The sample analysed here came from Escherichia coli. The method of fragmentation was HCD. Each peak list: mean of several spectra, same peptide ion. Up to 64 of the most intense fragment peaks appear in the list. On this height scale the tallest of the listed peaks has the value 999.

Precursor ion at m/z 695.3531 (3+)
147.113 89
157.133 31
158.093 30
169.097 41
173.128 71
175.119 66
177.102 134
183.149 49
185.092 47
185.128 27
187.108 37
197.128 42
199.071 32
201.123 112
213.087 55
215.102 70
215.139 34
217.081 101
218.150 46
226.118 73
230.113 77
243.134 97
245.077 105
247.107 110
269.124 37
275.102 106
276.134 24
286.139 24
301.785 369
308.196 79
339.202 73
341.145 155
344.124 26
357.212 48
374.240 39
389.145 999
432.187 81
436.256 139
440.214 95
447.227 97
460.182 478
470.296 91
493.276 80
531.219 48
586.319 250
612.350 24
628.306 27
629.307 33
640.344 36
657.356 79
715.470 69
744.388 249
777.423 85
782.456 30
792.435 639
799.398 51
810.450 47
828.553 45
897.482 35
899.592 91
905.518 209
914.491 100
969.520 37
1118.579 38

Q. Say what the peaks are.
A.
147.113: y1 +K
374.240: y3 +QV
586.319: y5 +PD
657.356: y6 +A
744.388: y7 +S
914.491: y9 +GI
1118.579: y11 +GF
777.423: y15++
275.102: b2 +E(pyro)Y
389.145: b3 +N
460.182: b4 +A
531.219: b5 +A
357.212: y3-NH3
247.107: a2
432.187: a4
169.097: int AP
173.128: int IS-CO
185.092: int PD-CO
201.123: int IS
213.087: int PD
308.196: int PPL
339.202: int PLQ
341.145: int PDQ
436.256: int PPLQ
440.214: int PDQV
493.276: int PPLQG
640.344: int PPLQGF

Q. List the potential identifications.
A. {"E(pyro)YNAAPPLQGFGISAPDQVK": 0.99}

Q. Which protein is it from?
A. Tryptophan synthase alpha chain (trpA, P0A877), residues 202 to 221.

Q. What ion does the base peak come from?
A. Identity of m/z 389.145: b3 - the first 3 residues (EYN), charge 1+.

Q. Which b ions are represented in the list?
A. b2, b3, b4 and b5.